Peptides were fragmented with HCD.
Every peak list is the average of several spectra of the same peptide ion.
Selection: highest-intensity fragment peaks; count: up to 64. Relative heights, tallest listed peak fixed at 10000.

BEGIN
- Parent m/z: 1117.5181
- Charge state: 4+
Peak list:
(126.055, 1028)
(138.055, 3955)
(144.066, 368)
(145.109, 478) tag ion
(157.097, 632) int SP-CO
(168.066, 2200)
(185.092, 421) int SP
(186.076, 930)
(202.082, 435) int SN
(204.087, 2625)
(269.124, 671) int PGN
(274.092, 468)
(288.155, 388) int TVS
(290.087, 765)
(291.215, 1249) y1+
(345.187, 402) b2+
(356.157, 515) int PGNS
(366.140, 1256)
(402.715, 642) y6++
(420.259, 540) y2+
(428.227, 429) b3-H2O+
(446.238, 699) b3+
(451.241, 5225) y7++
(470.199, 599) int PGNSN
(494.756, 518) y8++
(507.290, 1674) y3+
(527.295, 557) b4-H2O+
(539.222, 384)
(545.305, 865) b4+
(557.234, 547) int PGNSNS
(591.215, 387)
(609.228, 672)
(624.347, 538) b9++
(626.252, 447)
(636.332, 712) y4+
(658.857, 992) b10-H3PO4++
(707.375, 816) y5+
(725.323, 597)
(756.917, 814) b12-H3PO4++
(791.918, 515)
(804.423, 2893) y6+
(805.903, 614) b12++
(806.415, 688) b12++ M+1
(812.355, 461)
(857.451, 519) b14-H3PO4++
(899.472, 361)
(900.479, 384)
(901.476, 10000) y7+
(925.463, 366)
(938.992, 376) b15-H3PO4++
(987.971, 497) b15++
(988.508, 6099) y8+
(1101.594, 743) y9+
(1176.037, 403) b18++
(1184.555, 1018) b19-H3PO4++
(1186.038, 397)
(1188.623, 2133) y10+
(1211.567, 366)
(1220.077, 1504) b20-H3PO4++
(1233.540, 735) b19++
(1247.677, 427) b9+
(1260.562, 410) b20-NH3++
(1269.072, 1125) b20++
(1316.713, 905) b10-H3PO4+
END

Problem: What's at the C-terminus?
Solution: Lysine, symbol K.

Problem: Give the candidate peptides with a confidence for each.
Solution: (+144.10)-AETVSQSQK(+144.10)S(+79.97)PVSNYSEC(+57.02)DAPGNSNSSVSISPPAESEK(+144.10) (strong) / (+144.10)-AETVS(+79.97)QSQK(+144.10)SPVSNYSEC(+57.02)DAPGNSNSSVSISPPAESEK(+144.10) (very weak)
Too few site-determining ions to place the modification firmly.

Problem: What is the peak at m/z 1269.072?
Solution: At m/z 1269.072: b20++, corresponding to the first 20 residues (AETVSQSQKSPVSNYSECDA), charge 2+.